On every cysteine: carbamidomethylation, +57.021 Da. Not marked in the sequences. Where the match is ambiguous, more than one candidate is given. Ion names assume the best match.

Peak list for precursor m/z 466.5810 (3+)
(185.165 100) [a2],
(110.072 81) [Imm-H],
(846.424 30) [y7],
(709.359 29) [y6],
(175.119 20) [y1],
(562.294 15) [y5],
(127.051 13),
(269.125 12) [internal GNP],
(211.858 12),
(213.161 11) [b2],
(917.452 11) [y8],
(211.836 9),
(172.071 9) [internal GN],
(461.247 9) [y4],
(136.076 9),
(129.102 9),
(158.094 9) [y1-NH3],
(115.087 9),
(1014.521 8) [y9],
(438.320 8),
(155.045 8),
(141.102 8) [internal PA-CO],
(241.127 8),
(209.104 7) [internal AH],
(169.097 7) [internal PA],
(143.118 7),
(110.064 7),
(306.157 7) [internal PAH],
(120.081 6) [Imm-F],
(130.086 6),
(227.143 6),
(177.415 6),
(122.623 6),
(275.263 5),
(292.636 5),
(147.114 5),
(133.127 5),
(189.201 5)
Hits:
1. VIGNPAHFTSQAR: 99%
Precursor mass error: +0.0 ppm | Share of listed intensity explained: 72%

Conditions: Sample origin: Cupriavidus necator H16. Sample conditions: strain: Re2058/pCB113 (derived from H16); material: promoter pull-down eluate from crude protein extract; medium: mineral salts medium with canola oil and urea; treatment: promoter DNA pull-down. Digestion: trypsin. Note that the instrument was Q Exactive HF. These are deconvoluted peaks, so an ion of higher charge, the precursor included, can appear at its 1+ m/z.